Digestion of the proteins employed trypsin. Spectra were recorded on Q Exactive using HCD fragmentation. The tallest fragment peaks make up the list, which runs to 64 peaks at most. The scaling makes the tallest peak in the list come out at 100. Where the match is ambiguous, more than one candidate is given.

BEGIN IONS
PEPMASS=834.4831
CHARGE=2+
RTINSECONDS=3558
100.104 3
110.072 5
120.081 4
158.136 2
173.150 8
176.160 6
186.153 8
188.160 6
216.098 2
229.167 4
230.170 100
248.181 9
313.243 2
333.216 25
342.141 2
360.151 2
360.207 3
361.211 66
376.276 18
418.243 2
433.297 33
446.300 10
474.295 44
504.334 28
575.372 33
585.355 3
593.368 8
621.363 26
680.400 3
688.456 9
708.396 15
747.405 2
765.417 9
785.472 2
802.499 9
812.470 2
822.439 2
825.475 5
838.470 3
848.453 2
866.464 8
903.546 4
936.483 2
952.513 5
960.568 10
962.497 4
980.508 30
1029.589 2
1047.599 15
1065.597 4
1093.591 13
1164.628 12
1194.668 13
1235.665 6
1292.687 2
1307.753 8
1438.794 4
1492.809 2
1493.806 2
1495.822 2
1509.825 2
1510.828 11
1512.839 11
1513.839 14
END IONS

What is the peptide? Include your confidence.
[+229.1629]-MLFSGTNIAAGK[+229.1629] 99%

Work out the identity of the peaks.
120.081 = immonium F, 216.098 = int(TN), 230.170 = intact tag, 333.216 = a1+, 360.151 = int(SGTN), 361.211 = b1+, 376.276 = y1+, 433.297 = y2+, 446.300 = a2+, 474.295 = b2+, 504.334 = y3+, 575.372 = y4+, 593.368 = a3+, 621.363 = b3+, 680.400 = a4+, 688.456 = y5+, 708.396 = b4+, 747.405 = b5-H2O+, 765.417 = b5+, 785.472 = y6-NH3+, 802.499 = y6+, 825.475 = precursor-H2O++, 838.470 = a6+, 848.453 = b6-H2O+, 866.464 = b6+, 903.546 = y7+, 952.513 = a7+, 960.568 = y8+, 962.497 = b7-H2O+, 980.508 = b7+, 1029.589 = y9-H2O+, 1047.599 = y9+, 1065.597 = a8+, 1093.591 = b8+, 1164.628 = b9+, 1194.668 = y10+, 1235.665 = b10+, 1292.687 = b11+, 1307.753 = y11+